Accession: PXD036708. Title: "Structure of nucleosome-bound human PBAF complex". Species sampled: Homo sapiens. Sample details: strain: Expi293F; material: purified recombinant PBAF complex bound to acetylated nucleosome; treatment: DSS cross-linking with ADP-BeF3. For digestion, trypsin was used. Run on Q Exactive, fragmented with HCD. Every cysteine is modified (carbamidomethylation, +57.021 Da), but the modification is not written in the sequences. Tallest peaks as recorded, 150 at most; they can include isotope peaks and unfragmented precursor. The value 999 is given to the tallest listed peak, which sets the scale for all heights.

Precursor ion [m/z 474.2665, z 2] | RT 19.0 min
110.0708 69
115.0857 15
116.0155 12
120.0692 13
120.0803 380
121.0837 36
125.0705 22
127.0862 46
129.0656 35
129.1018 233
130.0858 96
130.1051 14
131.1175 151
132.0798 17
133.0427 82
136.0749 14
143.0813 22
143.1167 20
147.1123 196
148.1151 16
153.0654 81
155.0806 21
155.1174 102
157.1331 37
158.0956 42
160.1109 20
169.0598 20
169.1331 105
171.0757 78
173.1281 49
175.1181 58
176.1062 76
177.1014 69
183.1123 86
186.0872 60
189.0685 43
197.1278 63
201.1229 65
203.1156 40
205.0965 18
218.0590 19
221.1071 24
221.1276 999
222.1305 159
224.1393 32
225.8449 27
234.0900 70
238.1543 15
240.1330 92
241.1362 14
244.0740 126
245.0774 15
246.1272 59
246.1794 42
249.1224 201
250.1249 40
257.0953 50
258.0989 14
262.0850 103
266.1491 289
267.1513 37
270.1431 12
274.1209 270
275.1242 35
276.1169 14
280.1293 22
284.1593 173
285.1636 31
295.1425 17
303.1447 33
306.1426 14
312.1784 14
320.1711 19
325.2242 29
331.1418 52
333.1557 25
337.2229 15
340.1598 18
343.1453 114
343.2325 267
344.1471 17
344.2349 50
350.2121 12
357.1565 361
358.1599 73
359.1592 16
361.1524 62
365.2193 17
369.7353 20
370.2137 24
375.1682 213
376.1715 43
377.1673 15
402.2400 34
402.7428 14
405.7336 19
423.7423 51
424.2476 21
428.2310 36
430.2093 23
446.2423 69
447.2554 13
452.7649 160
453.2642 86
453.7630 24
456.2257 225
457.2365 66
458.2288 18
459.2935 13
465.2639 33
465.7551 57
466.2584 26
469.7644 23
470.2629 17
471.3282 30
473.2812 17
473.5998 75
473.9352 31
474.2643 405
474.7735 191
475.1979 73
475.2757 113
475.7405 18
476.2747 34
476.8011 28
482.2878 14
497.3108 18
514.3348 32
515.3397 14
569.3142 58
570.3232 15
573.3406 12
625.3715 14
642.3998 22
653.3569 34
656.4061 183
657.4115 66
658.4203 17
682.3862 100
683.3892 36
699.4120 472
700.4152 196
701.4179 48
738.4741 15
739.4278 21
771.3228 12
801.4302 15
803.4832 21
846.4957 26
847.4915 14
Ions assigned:
- 221.1276: a2
- 699.4120: y6
- 474.2643: p(2+)
- 120.0803: F immonium
- 343.2325: y3
- 129.1018: y1-H2O
- 249.1224: b2
- 700.4152: y6 isotope
- 147.1123: y1
- 222.1305: a2 isotope
- 682.3862: y6-NH3
- 130.0858: y1-NH3
- 465.7551: p-NH3(2+)
- 423.7423: y7(2+)
- 344.2349: y3 isotope
- 701.4179: y6 2nd isotope
- 246.1794: y2
- 250.1249: b2 isotope
- 121.0837: F immonium isotope
- 683.3892: y6-NH3 isotope
- 465.2639: p-H2O(2+)
- 514.3348: y4
- 325.2242: y3-H2O
- 466.2584: p-NH3(2+) isotope
- 846.4957: y7
- 333.1557: int(FGQ)
- 642.3998: y5
- 424.2476: y7(2+) isotope
- 497.3108: y4-NH3
- 148.1151: y1 isotope
- 801.4302: b7
- 847.4915: y7 isotope
- 625.3715: y5-NH3
- 130.1051: y1-H2O isotope
- 515.3397: y4 isotope
- 306.1426: b3
- 350.2121: y6(2+)
Peptide: TFGQK[Carbamyl]PVK, 0.90
PTMs: carbamylation on K5; Chemical formula: C43H70N12O12; Calculated monoisotopic mass: 946.5236 Da; Precursor mass error: -5.4 ppm; Intensity explained: 41%; Bond coverage: 7 of 7; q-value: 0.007; Protein match: SWI/SNF-related matrix-associated actin-dependent regulator of chromatin subfamily B member 1 (SMARCB1, Q12824); Residues: 9-16; Residues whose order the peaks leave open: none